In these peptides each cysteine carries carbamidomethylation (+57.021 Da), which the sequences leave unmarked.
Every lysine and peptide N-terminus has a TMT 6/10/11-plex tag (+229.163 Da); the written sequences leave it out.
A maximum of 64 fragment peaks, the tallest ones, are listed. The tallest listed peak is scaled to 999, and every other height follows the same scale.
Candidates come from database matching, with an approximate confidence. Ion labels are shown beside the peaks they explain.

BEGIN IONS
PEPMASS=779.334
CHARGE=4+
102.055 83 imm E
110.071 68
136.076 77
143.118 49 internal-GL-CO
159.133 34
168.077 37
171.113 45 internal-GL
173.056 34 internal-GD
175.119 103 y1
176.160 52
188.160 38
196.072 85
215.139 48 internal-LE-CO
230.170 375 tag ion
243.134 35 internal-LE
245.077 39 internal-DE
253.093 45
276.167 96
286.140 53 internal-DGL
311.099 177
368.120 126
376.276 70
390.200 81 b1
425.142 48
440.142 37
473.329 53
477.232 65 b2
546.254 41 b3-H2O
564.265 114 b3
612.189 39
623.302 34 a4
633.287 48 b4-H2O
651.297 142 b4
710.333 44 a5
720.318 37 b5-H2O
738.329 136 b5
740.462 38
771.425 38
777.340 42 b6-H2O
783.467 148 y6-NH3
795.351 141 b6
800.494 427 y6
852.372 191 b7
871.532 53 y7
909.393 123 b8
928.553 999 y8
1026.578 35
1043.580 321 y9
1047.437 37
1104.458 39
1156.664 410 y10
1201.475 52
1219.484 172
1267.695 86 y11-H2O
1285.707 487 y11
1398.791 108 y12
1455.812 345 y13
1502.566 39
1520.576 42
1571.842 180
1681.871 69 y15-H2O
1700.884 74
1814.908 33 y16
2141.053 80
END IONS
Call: CSSSSGGGS(ph)S(ph)GDEDGLELDGAPGGGKR
Confidence: confident, 99%
Next best: none
Formula: C111[13C]8H196N34[15N]2O55P2S | Theoretical neutral mass: 3113.3052 Da | Matched intensity: 75% | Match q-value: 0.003 | Protein match: Protein RCC2 (RCC2, Q9P258) | Location: 42-68 | Protein's organism: Homo sapiens | Neutral mass: 3113.307 Da | Residues the ladder does not order: S9-G11, D12-D14, P22-K26

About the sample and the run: The specimen is from Homo sapiens. Sample details: strain: SPC2 induced pluripotent stem cell line; material: iPSC-derived alveolar epithelial type 2 cells; time: day 113 of differentiation; medium: CK+DCI medium, 3D Matrigel alveolospheres. The proteins were cleaved with trypsin. MS instrument: Q Exactive HF-X. Peaks come from MaxQuant's processed lists, in which most multiply charged fragments are given as 1+.